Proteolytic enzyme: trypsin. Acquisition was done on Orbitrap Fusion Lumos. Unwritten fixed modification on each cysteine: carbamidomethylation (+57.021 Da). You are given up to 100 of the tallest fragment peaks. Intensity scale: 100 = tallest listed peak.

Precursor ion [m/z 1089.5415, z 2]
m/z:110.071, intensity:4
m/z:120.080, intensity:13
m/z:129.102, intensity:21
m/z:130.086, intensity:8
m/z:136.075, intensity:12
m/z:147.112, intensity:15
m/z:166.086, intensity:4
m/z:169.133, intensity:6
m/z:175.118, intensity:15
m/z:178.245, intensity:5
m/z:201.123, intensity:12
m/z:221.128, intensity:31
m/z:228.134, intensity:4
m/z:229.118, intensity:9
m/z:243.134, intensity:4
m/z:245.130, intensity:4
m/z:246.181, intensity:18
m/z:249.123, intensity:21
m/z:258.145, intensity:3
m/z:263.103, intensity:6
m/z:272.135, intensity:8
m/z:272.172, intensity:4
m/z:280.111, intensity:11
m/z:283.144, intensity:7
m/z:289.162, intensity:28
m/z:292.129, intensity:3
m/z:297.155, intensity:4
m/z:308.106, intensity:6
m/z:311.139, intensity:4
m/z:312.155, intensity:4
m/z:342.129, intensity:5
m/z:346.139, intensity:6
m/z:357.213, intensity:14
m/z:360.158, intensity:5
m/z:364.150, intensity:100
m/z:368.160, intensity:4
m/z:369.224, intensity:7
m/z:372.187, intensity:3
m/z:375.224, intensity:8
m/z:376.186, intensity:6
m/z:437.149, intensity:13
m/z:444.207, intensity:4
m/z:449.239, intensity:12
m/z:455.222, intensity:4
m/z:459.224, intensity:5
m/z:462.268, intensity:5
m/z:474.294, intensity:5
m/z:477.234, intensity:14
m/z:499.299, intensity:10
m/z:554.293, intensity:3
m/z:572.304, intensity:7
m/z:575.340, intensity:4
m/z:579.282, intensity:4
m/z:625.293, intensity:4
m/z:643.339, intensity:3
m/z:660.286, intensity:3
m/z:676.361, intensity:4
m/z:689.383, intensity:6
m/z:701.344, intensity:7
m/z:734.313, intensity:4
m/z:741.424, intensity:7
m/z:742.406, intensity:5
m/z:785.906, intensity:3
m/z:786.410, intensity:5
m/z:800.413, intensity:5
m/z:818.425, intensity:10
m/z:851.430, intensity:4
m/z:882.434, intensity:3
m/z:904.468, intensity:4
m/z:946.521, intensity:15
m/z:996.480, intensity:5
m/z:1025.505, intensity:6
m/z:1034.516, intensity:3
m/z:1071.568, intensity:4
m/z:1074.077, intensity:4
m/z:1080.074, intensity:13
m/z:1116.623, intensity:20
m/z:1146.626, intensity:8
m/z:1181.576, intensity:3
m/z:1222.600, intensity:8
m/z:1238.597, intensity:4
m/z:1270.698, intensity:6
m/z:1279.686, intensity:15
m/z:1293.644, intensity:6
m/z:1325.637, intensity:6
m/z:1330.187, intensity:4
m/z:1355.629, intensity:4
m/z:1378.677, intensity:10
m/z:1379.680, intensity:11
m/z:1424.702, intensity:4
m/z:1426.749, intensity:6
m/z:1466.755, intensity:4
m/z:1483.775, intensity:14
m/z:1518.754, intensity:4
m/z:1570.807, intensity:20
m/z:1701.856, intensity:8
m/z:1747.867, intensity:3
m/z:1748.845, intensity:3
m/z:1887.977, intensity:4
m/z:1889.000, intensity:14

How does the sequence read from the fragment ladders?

The neutral mass calculated from the precursor m/z 1089.5415 and charge 2+ is 2177.068 Da.

For the y series, read from the C-terminus and start from water plus a proton (19.018):
y1 147.112: +128.094 = K
y2 246.181: +99.069 = V
y3 375.224: +129.043 = E
y4 474.294: +99.070 = V
y5 575.340: +101.046 = T
y6 689.383: +114.043 = N
y7 818.425: +129.042 = E
y8 946.521: +128.096 = K
y10 1116.623: +170.102 = a gap (could be A + V, or G + L/I, in either order)
y11 1279.686: +163.063 = Y
y12 1426.749: +147.063 = F
y13 1483.775: +57.026 = G
y14 1570.807: +87.032 = S
y15 1701.856: +131.049 = M
From the final y ion to the whole peptide (MH+): 476.22 = residues not identified by this step

b series read N-terminus first; origin at a proton (1.007):
b2 249.123: +248.116 = a gap (could be F + T, in either order)
b3 364.150: +115.027 = D
b4 477.234: +113.084 = L/I

The steps fix [gap 248.116]DLMSGFY[gap 170.102]KENTVEVK, where a mass stands for residues that they leave open. L is written for L/I.

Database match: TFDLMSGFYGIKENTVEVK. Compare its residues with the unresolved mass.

TF weighs 248.116, for the gap of 248.116.
GI weighs 170.106, for the gap of 170.102.
Peptide mass: 2177.071 Da (calculated).

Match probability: 99%
Ion assignments: {"y1": 147.112, "y2": 246.181, "y3": 375.224, "y4": 474.294, "y5": 575.340, "y6": 689.383, "y7": 818.425, "y8": 946.521, "y10": 1116.623, "y11": 1279.686, "y12": 1426.749, "y13": 1483.775, "y14": 1570.807, "y14(2+)": 785.906, "y15": 1701.856, "y15(2+)": 851.430, "b2": 249.123, "b3": 364.150, "b4": 477.234, "y1-18": 129.102, "y1-17": 130.086, "y3-18": 357.213, "y7-18": 800.413, "y13-17": 1466.755, "b3-18": 346.139, "b4-18": 459.224, "b7-18": 734.313, "a2": 221.128, "a4": 449.239, "internal TV": 201.123, "internal DL": 229.118, "internal LM": 245.130, "internal KE": 258.145, "internal FD": 263.103, "internal FY-28": 283.144, "internal SGF": 292.129, "internal FY": 311.139, "internal DLM": 360.158, "internal GFY": 368.160, "internal KEN": 372.187, "internal FDL": 376.186, "internal ENTV": 444.207, "internal YGIK": 462.268, "imm(F)": 120.080, "imm(Y)": 136.075, "y14(2+)+i": 786.410}